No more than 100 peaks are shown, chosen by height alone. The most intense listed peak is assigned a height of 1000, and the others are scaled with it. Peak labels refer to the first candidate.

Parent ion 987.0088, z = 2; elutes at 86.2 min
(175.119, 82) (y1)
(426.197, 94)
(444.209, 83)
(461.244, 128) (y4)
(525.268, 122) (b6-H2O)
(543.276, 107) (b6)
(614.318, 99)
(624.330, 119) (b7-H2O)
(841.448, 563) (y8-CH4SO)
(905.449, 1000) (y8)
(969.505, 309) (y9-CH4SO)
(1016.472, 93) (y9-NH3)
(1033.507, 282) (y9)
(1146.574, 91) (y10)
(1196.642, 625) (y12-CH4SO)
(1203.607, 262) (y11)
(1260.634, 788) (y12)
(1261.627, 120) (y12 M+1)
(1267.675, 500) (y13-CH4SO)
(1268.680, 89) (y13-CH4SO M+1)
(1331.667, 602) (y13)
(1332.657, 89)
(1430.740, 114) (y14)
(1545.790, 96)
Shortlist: {"VGLGTDVAGGIQPSM(ox)LSAQR": 0.99}
PTMs: oxidation on M15
Calculated mass: 1972.0048 Da
Matched intensity: 93%
Cleavages seen: 9 of 19
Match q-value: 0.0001
Protein match: Guanine deaminase (CHLRE_03g145267v5, A0A2K3DVB1)
Protein's organism: Chlamydomonas reinhardtii
Neutral mass: 1972.003 Da
Residues whose order the peaks leave open: V1-D6, P13-L16, S17-Q19

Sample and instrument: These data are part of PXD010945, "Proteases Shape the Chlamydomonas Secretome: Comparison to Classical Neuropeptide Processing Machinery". The specimen is from Chlamydomonas reinhardtii. Soluble mating secretome separated by SDS-PAGE, gel slices in-gel digested with trypsin; nanoUPLC C18 reversed-phase, 3-35% acetonitrile gradient, Orbitrap Fusion DDA; Mascot search. Sample details: material: soluble secretome of mating gametes; extract: SDS-PAGE gel slice, tryptic digest. Enzymatic digestion was performed using trypsin. Instrument used: Orbitrap Fusion.